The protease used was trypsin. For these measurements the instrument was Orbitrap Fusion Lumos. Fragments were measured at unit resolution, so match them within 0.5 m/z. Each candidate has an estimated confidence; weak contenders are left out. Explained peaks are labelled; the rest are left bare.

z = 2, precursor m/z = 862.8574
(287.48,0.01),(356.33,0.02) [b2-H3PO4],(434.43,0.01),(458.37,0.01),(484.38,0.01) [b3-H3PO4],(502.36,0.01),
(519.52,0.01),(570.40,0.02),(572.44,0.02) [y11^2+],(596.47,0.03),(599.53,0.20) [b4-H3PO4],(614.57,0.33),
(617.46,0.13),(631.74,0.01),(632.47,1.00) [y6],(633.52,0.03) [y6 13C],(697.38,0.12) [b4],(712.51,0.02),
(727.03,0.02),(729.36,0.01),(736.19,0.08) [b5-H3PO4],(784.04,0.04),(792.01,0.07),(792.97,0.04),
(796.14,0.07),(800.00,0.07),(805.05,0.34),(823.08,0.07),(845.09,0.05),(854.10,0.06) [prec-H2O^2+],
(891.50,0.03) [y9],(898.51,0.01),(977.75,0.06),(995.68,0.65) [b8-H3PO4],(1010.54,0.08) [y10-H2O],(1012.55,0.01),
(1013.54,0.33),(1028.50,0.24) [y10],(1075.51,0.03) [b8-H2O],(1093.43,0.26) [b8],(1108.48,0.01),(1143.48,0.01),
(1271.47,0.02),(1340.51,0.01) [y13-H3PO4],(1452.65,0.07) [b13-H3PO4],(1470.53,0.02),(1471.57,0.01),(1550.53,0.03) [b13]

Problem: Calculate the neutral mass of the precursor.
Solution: The value is 1723.700 Da, the product of (m/z − 1.00728) and 2.

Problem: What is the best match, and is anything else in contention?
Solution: [TMT6plex]-GS[Phospho]QDHSGDPTSGDR (99%)